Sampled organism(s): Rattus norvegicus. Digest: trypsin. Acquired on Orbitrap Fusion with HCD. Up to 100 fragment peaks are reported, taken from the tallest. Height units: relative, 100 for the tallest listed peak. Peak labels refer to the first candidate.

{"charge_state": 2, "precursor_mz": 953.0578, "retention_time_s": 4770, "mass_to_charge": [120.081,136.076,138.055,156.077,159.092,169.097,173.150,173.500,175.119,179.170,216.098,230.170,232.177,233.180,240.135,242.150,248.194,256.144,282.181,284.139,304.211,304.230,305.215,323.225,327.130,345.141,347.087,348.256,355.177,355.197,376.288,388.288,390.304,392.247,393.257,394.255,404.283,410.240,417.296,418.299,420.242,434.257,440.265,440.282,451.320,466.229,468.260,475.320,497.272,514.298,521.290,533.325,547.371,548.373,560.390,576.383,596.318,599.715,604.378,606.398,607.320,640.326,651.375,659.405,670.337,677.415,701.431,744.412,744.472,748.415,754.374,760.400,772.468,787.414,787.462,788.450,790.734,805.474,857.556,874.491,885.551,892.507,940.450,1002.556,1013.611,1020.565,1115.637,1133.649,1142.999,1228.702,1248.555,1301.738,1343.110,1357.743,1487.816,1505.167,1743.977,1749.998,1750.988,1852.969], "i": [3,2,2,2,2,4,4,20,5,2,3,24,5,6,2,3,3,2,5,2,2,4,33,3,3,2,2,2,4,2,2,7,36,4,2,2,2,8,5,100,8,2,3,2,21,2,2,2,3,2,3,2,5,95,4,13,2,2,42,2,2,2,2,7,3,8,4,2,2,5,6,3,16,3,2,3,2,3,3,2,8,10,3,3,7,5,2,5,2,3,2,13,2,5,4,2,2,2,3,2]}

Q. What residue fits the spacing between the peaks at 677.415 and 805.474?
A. The interval measures 128.059 and matches glutamine (Q), residue mass 128.059.

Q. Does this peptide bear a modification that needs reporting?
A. Yes; a TMTpro tag on the N-terminus and a TMTpro tag on K11.

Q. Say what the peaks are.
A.
m/z 451.320: y(1) +K(+304.21)
m/z 548.373: y(2) +P
m/z 677.415: y(3) +E
m/z 805.474: y(4) +Q
m/z 892.507: y(5) +S
m/z 1020.565: y(6) +Q
m/z 1133.649: y(7) +L
m/z 1301.738: y(9) +PA
m/z 651.375: y(9) 2+
m/z 1487.816: y(10) +W
m/z 744.412: y(10) 2+
m/z 418.299: b(1) +(+304.21)-I
m/z 604.378: b(2) +W
m/z 701.431: b(3) +P
m/z 772.468: b(4) +A
m/z 885.551: b(5) +L
m/z 1013.611: b(6) +Q
m/z 1228.702: b(8) +SQ
m/z 1357.743: b(9) +E
m/z 659.405: y(3)-H2O
m/z 787.462: y(4)-H2O
m/z 788.450: y(4)-NH3
m/z 874.491: y(5)-H2O
m/z 1002.556: y(6)-H2O
m/z 1115.637: y(7)-H2O
m/z 390.304: a(1)
m/z 576.383: a(2)
m/z 744.472: a(4)
m/z 857.556: a(5)
m/z 169.097: int(PA)
m/z 216.098: int(QS)
m/z 242.150: int(LQ)
m/z 256.144: int(WP-CO)
m/z 282.181: int(PAL)
m/z 284.139: int(WP)
m/z 327.130: int(SQE-H2O)
m/z 345.141: int(SQE)
m/z 355.177: int(WPA)
m/z 410.240: int(PALQ)
m/z 468.260: int(WPAL)
m/z 497.272: int(PALQS)
m/z 159.092: Imm-W
m/z 305.215: intact tag

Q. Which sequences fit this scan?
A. (+304.21)-IWPALQSQEPK(+304.21)
Confidence: firm